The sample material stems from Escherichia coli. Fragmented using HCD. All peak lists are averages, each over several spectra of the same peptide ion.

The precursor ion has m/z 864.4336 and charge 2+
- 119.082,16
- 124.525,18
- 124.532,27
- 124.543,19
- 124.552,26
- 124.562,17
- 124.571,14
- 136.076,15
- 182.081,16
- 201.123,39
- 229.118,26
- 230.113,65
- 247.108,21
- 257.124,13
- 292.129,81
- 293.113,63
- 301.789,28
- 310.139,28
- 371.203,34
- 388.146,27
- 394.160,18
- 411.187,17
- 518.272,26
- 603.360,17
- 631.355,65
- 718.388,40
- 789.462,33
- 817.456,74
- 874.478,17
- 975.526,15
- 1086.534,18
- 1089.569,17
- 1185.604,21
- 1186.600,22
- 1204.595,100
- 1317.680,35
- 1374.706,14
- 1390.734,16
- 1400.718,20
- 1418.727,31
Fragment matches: 1204.60: b11; 292.13: y2-H2O; 817.46: b7; 230.11: internal-TQ; 631.36: b5; 293.11: y2-NH3; 718.39: b6; 201.12: internal-IS; 1317.68: b12; 371.20: b3; 789.46: a7; 1418.73: b13; 310.14: y2; 388.15: internal-GTND; 518.27: b4; 229.12: internal-DL; 1400.72: b13-H2O; 394.16: y3-NH3; 603.36: a5; 1089.57: b10; 411.19: y3; 874.48: b8; 182.08: y1; 1390.73: a13; 136.08: imm Y; 975.53: b9
Peptide matches:
#1 RVDFISVGTNDLTQY (confident)
Formula: C76H118N20O26
Share of listed intensity explained: 77%
Bonds covered: 12 of 14
Protein's organism: Escherichia coli